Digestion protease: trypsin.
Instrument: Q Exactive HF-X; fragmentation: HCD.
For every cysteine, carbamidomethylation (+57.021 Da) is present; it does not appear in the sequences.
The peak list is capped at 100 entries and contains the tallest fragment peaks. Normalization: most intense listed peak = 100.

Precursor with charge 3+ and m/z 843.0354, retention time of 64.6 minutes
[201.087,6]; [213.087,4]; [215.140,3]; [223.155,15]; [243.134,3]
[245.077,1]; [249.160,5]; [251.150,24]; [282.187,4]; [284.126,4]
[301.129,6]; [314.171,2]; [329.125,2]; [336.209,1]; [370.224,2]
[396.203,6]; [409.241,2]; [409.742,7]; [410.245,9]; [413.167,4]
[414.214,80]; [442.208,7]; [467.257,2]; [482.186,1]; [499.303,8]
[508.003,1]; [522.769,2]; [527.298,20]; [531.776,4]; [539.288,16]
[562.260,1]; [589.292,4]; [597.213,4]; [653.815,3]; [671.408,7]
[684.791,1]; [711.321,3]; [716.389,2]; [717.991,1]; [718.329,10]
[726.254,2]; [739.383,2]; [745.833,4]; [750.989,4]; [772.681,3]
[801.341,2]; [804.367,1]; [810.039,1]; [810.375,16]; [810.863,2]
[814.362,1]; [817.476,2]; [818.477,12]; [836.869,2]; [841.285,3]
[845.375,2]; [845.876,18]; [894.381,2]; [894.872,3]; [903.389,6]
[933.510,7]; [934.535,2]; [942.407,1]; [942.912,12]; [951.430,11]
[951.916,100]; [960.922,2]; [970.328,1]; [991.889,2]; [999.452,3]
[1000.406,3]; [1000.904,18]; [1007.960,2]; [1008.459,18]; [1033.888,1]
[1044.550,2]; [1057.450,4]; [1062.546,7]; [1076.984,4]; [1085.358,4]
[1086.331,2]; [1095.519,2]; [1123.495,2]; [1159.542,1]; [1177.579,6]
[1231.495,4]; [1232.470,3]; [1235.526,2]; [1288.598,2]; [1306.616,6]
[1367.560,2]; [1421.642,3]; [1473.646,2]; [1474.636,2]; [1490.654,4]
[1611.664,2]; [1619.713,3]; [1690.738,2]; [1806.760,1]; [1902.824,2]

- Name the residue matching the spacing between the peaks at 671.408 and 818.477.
  The observed gap, 147.069, agrees with the residue mass of phenylalanine (F), 147.068.

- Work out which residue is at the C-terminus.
  Arginine (R).

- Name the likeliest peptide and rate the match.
  IYHLPDAES[+79.9663]DEDEDFK[+4.0251]EQTR[+6.0201]
Confidence in the match: near certain, 99%

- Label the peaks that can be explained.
  - 951.92: y16-H3PO4 2+
- 414.21: b3
- 251.15: internal HL
- 527.30: b4
- 845.88: y14-H3PO4 2+
- 1000.90: y16 2+
- 539.29: y4
- 810.38: precursor-H3PO4 3+
- 223.16: internal HL-CO
- 818.48: y6
- 410.25: y3
- 499.30: a4
- 409.74: y6 2+
- 671.41: y5
- 1062.55: y8
- 933.51: y7
- 1177.58: y9
- 903.39: y15-H3PO4 2+
- 396.20: b3-H2O
- 201.09: internal AE
- 301.13: internal YH
- 1306.62: y10
- 249.16: a2
- 1057.45: y17 2+
- 750.99: y18 3+
- 1076.98: y18-H3PO4 2+
- 284.13: internal PDA
- 745.83: y12-H3PO4 2+
- 282.19: y2
- 531.78: y8 2+
- 1490.65: y12-H3PO4
- 589.29: y9 2+
- 413.17: internal PDAE
- 213.09: internal PD
- 894.87: y14 2+
- 1619.71: y13-H3PO4
- 653.82: y10 2+
- 1421.64: y11
- 711.32: y11 2+
- 1288.60: y10-H2O
- 522.77: y8-H2O 2+
- 1690.74: y14-H3PO4
- 409.24: internal FK[+4.0251]E
- 1367.56: b12-H3PO4
- 467.26: y7 2+
- 991.89: y16-H2O 2+
- 1611.66: b14-H3PO4
- 739.38: b6
- 1902.82: y16-H3PO4
- 1123.50: b10-H3PO4
- 336.21: y5 2+
- 562.26: b10-H3PO4 2+
- 245.08: internal DE